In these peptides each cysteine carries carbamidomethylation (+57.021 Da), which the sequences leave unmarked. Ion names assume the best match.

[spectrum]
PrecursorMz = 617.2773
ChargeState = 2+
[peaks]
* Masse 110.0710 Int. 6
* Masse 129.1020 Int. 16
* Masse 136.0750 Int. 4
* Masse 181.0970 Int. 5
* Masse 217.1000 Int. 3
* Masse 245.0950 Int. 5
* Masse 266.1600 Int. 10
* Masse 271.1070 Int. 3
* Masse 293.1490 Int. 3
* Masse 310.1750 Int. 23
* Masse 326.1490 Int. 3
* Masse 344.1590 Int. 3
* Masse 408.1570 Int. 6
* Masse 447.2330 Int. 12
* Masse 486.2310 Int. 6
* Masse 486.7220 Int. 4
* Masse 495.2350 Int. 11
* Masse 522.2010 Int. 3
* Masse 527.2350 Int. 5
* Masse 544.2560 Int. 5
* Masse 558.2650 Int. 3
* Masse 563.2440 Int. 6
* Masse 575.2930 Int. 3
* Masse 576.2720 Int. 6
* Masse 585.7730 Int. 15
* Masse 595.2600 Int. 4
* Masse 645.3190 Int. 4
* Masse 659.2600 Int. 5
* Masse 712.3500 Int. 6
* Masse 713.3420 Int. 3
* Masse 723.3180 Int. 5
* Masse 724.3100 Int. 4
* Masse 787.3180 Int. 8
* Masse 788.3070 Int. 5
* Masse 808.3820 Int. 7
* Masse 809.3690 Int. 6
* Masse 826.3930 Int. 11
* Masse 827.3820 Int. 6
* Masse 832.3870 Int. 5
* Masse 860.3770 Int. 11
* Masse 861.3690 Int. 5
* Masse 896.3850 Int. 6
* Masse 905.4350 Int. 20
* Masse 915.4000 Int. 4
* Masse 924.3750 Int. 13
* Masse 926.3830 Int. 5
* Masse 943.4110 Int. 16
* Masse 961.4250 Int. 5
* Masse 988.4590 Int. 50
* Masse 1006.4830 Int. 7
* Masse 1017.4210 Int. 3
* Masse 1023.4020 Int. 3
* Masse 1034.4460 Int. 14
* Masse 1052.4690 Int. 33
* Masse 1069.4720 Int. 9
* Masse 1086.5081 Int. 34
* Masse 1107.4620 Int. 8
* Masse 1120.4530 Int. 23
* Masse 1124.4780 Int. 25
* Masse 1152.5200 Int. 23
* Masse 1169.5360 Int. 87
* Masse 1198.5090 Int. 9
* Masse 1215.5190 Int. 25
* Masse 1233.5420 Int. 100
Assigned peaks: 110.0710: H immonium | 136.0750: Y immonium | 181.0970: b2-CH4SO | 217.1000: a2 | 245.0950: b2 | 293.1490: y2-NH3 | 310.1750: y2 | 344.1590: b3-CH4SO | 408.1570: b3 | 447.2330: y3 | 486.7220: y7-NH3++ | 495.2350: y7++ | 522.2010: b4 | 558.2650: y4-NH3 | 575.2930: y4 | 595.2600: b5-CH4SO | 659.2600: b5 | 712.3500: y5 | 723.3180: b6-CH4SO | 787.3180: b6 | 809.3690: y6-NH3 | 826.3930: y6 | 860.3770: b7-CH4SO | 896.3850: a7 | 924.3750: b7 | 1052.4690: b8 | 1069.4720: y8-NH3 | 1086.5081: y8 | 1233.5420: precursor
Rank 1: M(+15.99)PYNHQHKY
Confidence: almost certain, 99%
Modifications: oxidation on M1
Molecular formula: C55H76N16O15S
Monoisotopic mass: 1232.5397 Da
Mass error: +0.3 ppm
Bonds covered: 8 of 8
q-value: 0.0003
From protein: Acyl-CoA (8-3)-desaturase (FADS1, O60427)
Order not fixed by the main ion series: none

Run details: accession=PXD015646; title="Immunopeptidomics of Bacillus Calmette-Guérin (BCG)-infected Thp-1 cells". The sample: organism: Homo sapiens infected with Mycobacterium bovis BCG; strain: THP-1; material: macrophage-like cells (PMA-differentiated); treatment: infection with BCG-GFP; extract: HLA class I-bound peptides (W6/32 immunoprecipitation); fraction: pooled odd HPLC fractions. Protease digestion: not performed. Spectra were acquired on Orbitrap Fusion Lumos.